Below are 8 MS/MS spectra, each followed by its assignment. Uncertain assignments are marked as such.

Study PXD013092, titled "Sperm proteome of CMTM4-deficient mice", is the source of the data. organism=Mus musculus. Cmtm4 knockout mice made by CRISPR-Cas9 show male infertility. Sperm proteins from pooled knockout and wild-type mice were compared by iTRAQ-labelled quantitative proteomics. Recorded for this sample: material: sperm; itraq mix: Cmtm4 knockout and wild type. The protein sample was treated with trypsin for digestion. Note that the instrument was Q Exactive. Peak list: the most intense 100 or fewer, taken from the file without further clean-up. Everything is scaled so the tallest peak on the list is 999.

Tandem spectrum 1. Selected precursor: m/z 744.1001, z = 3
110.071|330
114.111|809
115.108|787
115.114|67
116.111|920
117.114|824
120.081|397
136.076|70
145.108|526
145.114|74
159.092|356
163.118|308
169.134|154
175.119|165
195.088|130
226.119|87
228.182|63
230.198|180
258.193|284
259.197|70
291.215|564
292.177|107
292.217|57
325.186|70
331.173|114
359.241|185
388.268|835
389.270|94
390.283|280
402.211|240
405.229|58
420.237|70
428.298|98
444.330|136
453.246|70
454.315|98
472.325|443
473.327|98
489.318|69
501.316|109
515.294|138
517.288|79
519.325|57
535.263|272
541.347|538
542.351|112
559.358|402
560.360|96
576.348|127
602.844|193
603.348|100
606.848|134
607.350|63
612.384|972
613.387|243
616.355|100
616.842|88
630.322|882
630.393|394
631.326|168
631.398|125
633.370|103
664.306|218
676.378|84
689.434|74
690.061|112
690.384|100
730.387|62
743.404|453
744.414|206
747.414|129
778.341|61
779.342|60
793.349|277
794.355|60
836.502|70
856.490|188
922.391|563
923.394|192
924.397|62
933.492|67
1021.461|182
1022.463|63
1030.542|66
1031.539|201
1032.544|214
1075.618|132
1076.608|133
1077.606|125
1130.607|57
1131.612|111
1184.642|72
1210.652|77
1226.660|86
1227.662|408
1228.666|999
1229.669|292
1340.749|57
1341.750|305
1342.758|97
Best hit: not identified

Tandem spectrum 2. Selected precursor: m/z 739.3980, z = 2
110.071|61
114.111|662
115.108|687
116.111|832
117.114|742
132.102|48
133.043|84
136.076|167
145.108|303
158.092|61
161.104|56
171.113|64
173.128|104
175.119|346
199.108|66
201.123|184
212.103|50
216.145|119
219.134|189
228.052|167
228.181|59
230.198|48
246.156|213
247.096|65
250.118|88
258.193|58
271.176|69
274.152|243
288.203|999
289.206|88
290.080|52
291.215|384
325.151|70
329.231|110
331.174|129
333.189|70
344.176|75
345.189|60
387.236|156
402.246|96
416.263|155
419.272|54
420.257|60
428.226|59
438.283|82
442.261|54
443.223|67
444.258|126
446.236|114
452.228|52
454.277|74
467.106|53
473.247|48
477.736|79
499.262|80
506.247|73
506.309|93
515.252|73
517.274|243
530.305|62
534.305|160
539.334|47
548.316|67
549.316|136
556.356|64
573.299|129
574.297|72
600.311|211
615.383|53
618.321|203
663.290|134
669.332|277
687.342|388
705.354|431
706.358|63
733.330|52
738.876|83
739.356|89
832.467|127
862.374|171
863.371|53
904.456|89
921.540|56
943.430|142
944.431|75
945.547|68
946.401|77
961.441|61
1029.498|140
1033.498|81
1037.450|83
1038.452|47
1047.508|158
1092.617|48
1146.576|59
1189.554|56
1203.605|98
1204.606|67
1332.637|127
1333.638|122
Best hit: no confident match

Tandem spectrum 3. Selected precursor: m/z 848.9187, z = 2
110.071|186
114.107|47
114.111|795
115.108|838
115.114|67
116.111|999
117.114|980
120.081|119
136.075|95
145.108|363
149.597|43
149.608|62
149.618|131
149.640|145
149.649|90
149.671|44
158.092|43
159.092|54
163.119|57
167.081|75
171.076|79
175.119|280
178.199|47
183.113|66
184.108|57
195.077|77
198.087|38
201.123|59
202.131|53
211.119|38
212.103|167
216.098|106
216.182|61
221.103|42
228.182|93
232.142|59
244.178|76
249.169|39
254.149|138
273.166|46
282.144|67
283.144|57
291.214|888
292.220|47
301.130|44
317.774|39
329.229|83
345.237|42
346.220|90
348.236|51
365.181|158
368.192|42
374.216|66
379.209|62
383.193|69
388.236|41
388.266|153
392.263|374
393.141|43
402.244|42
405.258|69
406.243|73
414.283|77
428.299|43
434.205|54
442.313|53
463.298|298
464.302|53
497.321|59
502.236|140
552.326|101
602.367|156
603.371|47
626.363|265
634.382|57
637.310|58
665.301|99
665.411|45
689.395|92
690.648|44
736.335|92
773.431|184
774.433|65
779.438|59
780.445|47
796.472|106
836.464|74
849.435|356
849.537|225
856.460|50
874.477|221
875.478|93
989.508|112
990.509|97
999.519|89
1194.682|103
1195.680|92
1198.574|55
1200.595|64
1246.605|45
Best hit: no peptide assigned

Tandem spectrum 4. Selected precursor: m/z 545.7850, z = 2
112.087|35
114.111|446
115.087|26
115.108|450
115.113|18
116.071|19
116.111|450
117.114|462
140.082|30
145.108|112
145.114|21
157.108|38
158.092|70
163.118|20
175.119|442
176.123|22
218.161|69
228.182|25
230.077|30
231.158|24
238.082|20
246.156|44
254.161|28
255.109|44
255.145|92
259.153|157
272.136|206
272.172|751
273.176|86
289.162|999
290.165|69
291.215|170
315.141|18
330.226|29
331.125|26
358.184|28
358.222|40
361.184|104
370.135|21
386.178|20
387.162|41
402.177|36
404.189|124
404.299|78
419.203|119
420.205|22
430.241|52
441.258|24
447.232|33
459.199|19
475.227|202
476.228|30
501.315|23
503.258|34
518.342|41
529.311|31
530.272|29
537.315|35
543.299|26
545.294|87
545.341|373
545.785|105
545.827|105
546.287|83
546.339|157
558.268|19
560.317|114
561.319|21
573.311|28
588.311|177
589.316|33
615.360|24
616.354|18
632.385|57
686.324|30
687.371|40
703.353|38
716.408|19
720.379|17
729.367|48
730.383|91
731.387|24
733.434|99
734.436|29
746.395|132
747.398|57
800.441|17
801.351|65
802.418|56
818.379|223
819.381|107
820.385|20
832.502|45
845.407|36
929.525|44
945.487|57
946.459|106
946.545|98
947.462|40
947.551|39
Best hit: none found

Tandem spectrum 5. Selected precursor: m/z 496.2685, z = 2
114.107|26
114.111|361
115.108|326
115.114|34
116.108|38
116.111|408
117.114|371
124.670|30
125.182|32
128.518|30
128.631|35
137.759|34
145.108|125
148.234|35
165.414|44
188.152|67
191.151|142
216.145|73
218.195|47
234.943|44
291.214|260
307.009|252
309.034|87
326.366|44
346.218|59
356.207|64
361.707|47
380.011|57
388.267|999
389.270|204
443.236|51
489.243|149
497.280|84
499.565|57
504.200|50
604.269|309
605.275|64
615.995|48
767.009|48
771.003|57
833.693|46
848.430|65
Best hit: not identified

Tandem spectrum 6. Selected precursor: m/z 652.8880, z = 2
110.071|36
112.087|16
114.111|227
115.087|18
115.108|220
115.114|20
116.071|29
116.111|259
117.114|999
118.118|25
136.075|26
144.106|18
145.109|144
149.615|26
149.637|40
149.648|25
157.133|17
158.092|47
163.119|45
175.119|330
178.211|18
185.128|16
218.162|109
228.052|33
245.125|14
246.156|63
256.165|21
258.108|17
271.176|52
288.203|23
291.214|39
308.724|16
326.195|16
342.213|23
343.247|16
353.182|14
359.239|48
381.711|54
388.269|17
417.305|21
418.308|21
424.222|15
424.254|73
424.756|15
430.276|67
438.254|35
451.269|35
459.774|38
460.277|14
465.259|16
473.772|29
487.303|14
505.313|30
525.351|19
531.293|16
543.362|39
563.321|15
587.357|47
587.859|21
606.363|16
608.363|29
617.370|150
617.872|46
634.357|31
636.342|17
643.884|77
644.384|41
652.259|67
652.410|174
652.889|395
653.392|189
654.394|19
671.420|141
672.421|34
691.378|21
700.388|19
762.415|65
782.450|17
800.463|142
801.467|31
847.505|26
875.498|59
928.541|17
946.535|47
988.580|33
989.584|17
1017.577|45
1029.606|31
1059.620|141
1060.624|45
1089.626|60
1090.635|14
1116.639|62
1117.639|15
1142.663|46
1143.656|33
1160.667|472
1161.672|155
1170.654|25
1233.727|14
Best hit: (+144.10)-SLQAFLAIAAR
Match probability: 55%
Interpreted peaks: 112.087 (imm. R-17), 114.111 (reporter ion), 115.108 (reporter ion), 115.114 (reporter ion), 116.111 (reporter ion), 117.114 (reporter ion), 118.118 (reporter ion iso1), 145.109 (tag ion), 158.092 (y1-17), 175.119 (y1), 246.156 (y2), 256.165 (internal-AIA), 430.276 (y4), 643.884 (prec-18^2), 644.384 (prec-18^2 iso1), 652.889 (prec^2), 653.392 (prec^2 iso1), 691.378 (b5), 847.505 (a7), 875.498 (b7), 988.580 (b8), 989.584 (b8 iso1), 1059.620 (b9), 1060.624 (b9 iso1)

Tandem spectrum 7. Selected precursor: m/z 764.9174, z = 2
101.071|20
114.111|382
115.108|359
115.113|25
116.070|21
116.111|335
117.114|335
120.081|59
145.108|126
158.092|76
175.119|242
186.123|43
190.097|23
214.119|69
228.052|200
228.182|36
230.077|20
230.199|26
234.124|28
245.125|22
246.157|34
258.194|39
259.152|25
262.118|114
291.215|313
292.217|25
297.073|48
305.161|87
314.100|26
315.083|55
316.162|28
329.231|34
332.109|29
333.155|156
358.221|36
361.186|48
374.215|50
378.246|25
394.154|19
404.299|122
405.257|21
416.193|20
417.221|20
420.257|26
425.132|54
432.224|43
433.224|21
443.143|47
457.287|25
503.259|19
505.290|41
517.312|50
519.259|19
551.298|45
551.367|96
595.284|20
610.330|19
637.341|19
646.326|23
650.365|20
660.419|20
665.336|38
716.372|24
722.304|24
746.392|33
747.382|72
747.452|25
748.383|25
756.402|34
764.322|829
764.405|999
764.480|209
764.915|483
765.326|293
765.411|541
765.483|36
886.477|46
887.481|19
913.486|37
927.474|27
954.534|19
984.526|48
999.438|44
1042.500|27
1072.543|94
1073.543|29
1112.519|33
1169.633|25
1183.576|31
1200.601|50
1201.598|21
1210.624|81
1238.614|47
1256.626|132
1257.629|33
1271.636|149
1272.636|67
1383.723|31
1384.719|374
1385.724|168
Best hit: unknown

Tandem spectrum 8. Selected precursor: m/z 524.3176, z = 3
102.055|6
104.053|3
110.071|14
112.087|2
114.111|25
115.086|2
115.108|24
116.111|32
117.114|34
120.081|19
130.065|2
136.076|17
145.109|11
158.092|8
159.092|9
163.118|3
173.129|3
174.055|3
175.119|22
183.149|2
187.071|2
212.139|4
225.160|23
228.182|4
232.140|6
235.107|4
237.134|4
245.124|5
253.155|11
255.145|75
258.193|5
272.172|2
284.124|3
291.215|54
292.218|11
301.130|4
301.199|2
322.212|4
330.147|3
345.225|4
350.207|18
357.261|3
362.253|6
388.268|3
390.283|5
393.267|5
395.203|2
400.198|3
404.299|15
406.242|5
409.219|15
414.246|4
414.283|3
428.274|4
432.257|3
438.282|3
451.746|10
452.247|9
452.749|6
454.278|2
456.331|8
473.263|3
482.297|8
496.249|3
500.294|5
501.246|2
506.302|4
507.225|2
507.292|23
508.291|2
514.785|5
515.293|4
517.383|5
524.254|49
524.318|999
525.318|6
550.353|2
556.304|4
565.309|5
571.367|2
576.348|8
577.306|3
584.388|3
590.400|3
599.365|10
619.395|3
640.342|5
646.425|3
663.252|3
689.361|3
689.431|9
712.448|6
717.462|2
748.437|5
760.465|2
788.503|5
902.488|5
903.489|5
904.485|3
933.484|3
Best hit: none found